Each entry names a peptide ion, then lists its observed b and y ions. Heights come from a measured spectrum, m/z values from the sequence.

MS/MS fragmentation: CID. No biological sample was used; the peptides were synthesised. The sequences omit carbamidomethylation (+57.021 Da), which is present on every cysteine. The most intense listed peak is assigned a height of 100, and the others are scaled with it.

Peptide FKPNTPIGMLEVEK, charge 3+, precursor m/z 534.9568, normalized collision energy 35
<276.155, 17> [y2]
<294.661, 2> [b5++]
<309.179, 4> [y5++]
<343.187, 23> [b6++]
<375.224, 15> [y3]
<399.729, 37> [b7++]
<403.210, 20> [y7++]
<428.240, 10> [b8++]
<487.266, 4> [b4]
<493.760, 9> [b9++]
<504.266, 21> [y4]
<508.278, 75> [y9++]
<550.302, 7> [b10++]
<558.802, 3> [y10++]
<588.314, 20> [b5]
<614.823, 10> [b11++]
<615.824, 3> [y11++]
<617.350, 40> [y5]
<664.358, 38> [b12++]
<685.367, 3> [b6]
<728.879, 5> [b13++]
<748.391, 16> [y6]
<798.451, 16> [b7]
<805.412, 100> [y7]
<855.472, 5> [b8]
<918.496, 8> [y8]
<986.513, 2> [b9]
<1015.549, 3> [y9]

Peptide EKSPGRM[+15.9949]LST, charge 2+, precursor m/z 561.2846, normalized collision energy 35
<207.098, 3> [y2]
<258.145, 17> [b2]
<345.177, 31> [b3]
<389.200, 11> [y7++]
<432.716, 11> [y8++]
<458.239, 9> [b8++]
<496.763, 26> [y9++]
<501.755, 31> [b9++]
<680.340, 6> [y6]
<777.392, 100> [y7]
<864.424, 89> [y8]

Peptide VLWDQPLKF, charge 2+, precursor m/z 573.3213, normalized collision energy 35
<166.086, 4> [y1]
<213.160, 21> [b2]
<294.181, 23> [y2]
<399.239, 6> [b3]
<467.245, 28> [y7++]
<490.782, 8> [b8++]
<504.318, 29> [y4]
<514.266, 9> [b4]
<523.787, 8> [y8++]
<632.377, 9> [y5]
<642.325, 32> [b5]
<739.377, 2> [b6]
<747.404, 21> [y6]
<852.461, 51> [b7]
<933.483, 100> [y7]
<980.556, 25> [b8]
<1046.567, 3> [y8]

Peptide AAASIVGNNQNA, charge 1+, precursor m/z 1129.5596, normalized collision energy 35
<414.235, 8> [b5]
<446.199, 6> [y4]
<513.303, 9> [b6]
<560.242, 6> [y5]
<570.325, 2> [b7]
<617.264, 60> [y6]
<684.367, 8> [b8]
<716.332, 100> [y7]
<798.410, 17> [b9]
<829.416, 23> [y8]
<916.448, 40> [y9]
<926.469, 46> [b10]
<987.485, 36> [y10]
<1040.512, 53> [b11]
<1058.522, 4> [y11]

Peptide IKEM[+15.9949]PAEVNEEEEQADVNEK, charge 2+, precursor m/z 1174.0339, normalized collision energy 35
<390.198, 31> [y3]
<489.267, 62> [y4]
<518.264, 23> [b4]
<595.762, 46> [y10++]
<604.294, 31> [y5]
<675.331, 23> [y6]
<803.389, 23> [y7]
<815.397, 15> [b7]
<831.360, 15> [y14++]
<914.465, 54> [b8]
<915.405, 38> [y16++]
<929.904, 23> [b16++]
<932.432, 62> [y8]
<988.923, 15> [y17++]
<1028.508, 31> [b9]
<1061.475, 31> [y9]
<1100.981, 15> [b19++]
<1117.492, 23> [y19++]
<1157.551, 46> [b10]
<1190.517, 31> [y10]
<1286.593, 23> [b11]
<1319.560, 23> [y11]
<1415.636, 31> [b12]
<1433.603, 92> [y12]
<1532.671, 92> [y13]
<1544.678, 38> [b13]
<1661.714, 54> [y14]
<1672.737, 15> [b14]
<1743.774, 38> [b15]
<1829.804, 100> [y16]
<1858.801, 54> [b16]
<1957.870, 15> [b17]

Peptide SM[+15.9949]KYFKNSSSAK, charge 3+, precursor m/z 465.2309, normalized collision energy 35
<147.113, 14> [y1]
<218.150, 10> [y2]
<235.075, 14> [b2]
<297.148, 5> [y6++]
<305.182, 10> [y3]
<361.196, 14> [y7++]
<363.170, 10> [b3]
<392.214, 24> [y4]
<401.202, 43> [b6++]
<434.730, 29> [y8++]
<458.223, 52> [b7++]
<479.246, 43> [y5]
<501.739, 5> [b8++]
<516.261, 52> [y9++]
<526.233, 14> [b4]
<545.255, 5> [b9++]
<580.309, 100> [y10++]
<588.771, 5> [b10++]
<593.289, 100> [y6]
<624.290, 24> [b11++]
<653.827, 5> [y11++]
<673.301, 19> [b5]
<721.384, 10> [y7]
<801.396, 10> [b6]

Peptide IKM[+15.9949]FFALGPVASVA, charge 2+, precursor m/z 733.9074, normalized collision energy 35
<242.186, 2> [b2]
<276.155, 4> [y3]
<347.193, 5> [y4]
<389.222, 2> [b3]
<511.281, 21> [b9++]
<536.290, 9> [b4]
<543.314, 18> [y6]
<560.815, 4> [b10++]
<596.333, 9> [b11++]
<600.335, 80> [y7]
<639.849, 15> [b12++]
<677.365, 15> [y13++]
<683.359, 47> [b5]
<689.384, 79> [b13++]
<713.419, 27> [y8]
<754.396, 36> [b6]
<784.456, 37> [y9]
<867.480, 100> [b7]
<924.501, 21> [b8]
<931.525, 10> [y10]
<1021.554, 3> [b9]
<1078.593, 5> [y11]
<1120.622, 24> [b10]
<1191.659, 19> [b11]
<1225.629, 7> [y12]
<1278.692, 8> [b12]

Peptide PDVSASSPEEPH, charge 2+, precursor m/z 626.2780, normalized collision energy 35
<213.087, 15> [b2]
<253.130, 16> [y2]
<312.155, 15> [b3]
<382.172, 5> [y3]
<399.187, 7> [b4]
<427.188, 1> [y8++]
<470.225, 12> [b5]
<511.215, 4> [y4]
<520.238, 3> [y10++]
<557.257, 12> [b6]
<608.267, 100> [y5]
<644.289, 9> [b7]
<695.299, 26> [y6]
<741.341, 2> [b8]
<782.332, 52> [y7]
<853.369, 26> [y8]
<870.384, 7> [b9]
<940.401, 35> [y9]
<999.427, 17> [b10]
<1039.469, 12> [y10]
<1096.479, 3> [b11]
<1154.496, 3> [y11]

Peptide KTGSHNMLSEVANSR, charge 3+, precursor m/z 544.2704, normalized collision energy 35
<175.119, 1> [y1]
<188.601, 1> [y3++]
<230.150, 1> [b2]
<256.135, 1> [b5++]
<262.151, 3> [y2]
<273.653, 3> [y5++]
<313.156, 12> [b6++]
<338.175, 1> [y6++]
<374.203, 1> [b4]
<376.194, 21> [y3]
<378.677, 34> [b7++]
<381.691, 3> [y7++]
<435.219, 71> [b8++]
<438.233, 4> [y8++]
<447.231, 76> [y4]
<478.735, 36> [b9++]
<503.753, 2> [y9++]
<511.262, 11> [b5]
<546.299, 2> [y5]
<592.790, 43> [b11++]
<625.305, 5> [b6]
<628.309, 26> [b12++]
<629.304, 7> [y11++]
<672.820, 1> [y12++]
<675.342, 32> [y6]
<685.330, 5> [b13++]
<701.331, 14> [y13++]
<728.846, 2> [b14++]
<751.854, 64> [y14++]
<756.346, 11> [b7]
<762.374, 100> [y7]
<869.430, 10> [b8]
<875.458, 23> [y8]
<956.462, 3> [b9]
<1006.499, 3> [y9]
<1085.504, 2> [b10]

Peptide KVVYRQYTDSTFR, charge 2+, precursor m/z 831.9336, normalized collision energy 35
<322.187, 2> [y2]
<510.267, 83> [y4]
<577.304, 1> [b9++]
<587.286, 1> [y9++]
<625.294, 2> [y5]
<646.404, 7> [b5]
<668.818, 3> [y10++]
<671.344, 1> [b11++]
<718.352, 3> [y11++]
<726.342, 4> [y6]
<744.878, 4> [b12++]
<767.886, 6> [y12++]
<774.462, 4> [b6]
<889.405, 4> [y7]
<937.525, 2> [b7]
<1017.464, 9> [y8]
<1038.573, 1> [b8]
<1153.600, 100> [b9]
<1341.680, 4> [b11]
<1488.748, 7> [b12]

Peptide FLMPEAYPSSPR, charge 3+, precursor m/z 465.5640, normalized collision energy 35
<136.589, 14> [y2++]
<175.119, 3> [y1]
<261.160, 28> [b2]
<272.172, 70> [y2]
<353.680, 11> [y6++]
<359.204, 5> [y3]
<389.198, 4> [y7++]
<392.200, 30> [b3]
<446.236, 10> [y4]
<453.719, 100> [y8++]
<489.253, 2> [b4]
<502.246, 38> [y9++]
<543.289, 86> [y5]
<567.766, 59> [y10++]
<618.296, 5> [b5]
<624.308, 3> [y11++]
<689.333, 87> [b6]
<706.352, 2> [y6]
<852.396, 59> [b7]

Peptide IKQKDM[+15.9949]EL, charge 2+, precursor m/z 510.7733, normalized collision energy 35
<242.186, 31> [b2]
<261.145, 3> [y2]
<370.245, 13> [b3]
<380.705, 3> [b6++]
<408.180, 67> [y3]
<445.226, 74> [b7++]
<454.231, 92> [y7++]
<498.340, 15> [b4]
<523.207, 5> [y4]
<613.367, 48> [b5]
<651.302, 16> [y5]
<760.402, 13> [b6]
<779.360, 100> [y6]
<889.445, 5> [b7]
<907.455, 7> [y7]

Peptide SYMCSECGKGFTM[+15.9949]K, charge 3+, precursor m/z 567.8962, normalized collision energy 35
<251.103, 11> [b2]
<382.143, 2> [b3]
<472.720, 3> [y8++]
<537.241, 3> [y9++]
<542.174, 2> [b4]
<552.201, 2> [b9++]
<580.757, 10> [y10++]
<599.286, 1> [y5]
<629.206, 2> [b5]
<660.773, 34> [y11++]
<726.293, 100> [y12++]
<727.381, 18> [y6]
<807.825, 2> [y13++]